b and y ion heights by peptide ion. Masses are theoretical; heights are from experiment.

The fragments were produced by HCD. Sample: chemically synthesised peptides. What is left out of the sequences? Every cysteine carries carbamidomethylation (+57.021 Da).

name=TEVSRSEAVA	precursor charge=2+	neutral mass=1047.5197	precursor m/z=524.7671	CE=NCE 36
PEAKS
189.123  0.13 = y2,
231.098  0.51 = b2,
330.166  0.03 = b3,
395.190  0.05 = b7 2+,
430.709  0.02 = b8 2+,
573.299  0.04 = b5,
632.336  0.04 = y6,
660.331  0.03 = b6,
719.368  0.25 = y7,
789.374  0.62 = b7,
818.437  0.65 = y8,
860.411  1.00 = b8,
947.479  0.05 = y9,
959.479  0.06 = b9

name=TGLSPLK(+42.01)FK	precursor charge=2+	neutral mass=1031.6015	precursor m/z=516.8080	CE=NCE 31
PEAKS
147.113  0.04 = y1,
159.076  0.27 = b2,
272.160  0.23 = b3,
294.181  0.08 = y2,
337.715  0.29 = y5 2+,
359.193  0.14 = b4,
464.287  0.18 = y3,
577.371  0.10 = y4,
674.424  1.00 = y5,
761.456  0.87 = y6,
874.540  0.13 = y7,
931.561  0.12 = y8

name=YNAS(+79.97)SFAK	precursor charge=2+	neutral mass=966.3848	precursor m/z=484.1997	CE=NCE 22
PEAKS
147.113  0.35 = y1,
218.150  0.14 = y2,
278.114  1.00 = b2,
349.151  0.13 = b3,
365.218  0.07 = y3,
402.668  0.11 = y7 2+,
452.250  0.18 = y4,
619.249  0.26 = y5,
690.286  0.62 = y6,
804.329  0.71 = y7

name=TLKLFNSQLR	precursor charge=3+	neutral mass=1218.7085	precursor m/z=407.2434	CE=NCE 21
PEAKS
175.119  0.04 = y1,
215.139  0.13 = b2,
252.150  0.05 = y4 2+,
288.203  0.27 = y2,
309.172  0.01 = y5 2+,
359.218  0.03 = b6 2+,
402.734  0.04 = b7 2+,
416.262  0.15 = y3,
456.318  0.04 = b4,
503.294  1.00 = y4,
559.838  0.22 = y9 2+,
603.386  0.05 = b5,
617.337  0.09 = y5,
717.429  0.04 = b6,
764.405  0.04 = y6,
804.461  0.02 = b7,
877.489  0.05 = y7

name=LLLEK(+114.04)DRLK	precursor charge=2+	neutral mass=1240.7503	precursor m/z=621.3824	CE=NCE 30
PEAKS
147.113  0.12 = y1,
227.175  0.66 = b2,
260.197  0.05 = y2,
340.259  0.08 = b3,
356.224  0.03 = b5 2+,
387.235  0.04 = y5 2+,
416.298  0.20 = y3,
451.756  0.13 = y6 2+,
469.302  0.03 = b4,
491.788  0.02 = b7 2+,
508.298  1.00 = y7 2+,
531.325  0.17 = y4,
548.330  0.02 = b8 2+,
564.840  0.52 = y8 2+,
711.440  0.02 = b5,
773.463  0.32 = y5,
826.467  0.05 = b6,
902.505  0.63 = y6,
982.568  0.05 = b7,
1015.589  0.95 = y7,
1095.652  0.06 = b8,
1128.674  0.09 = y8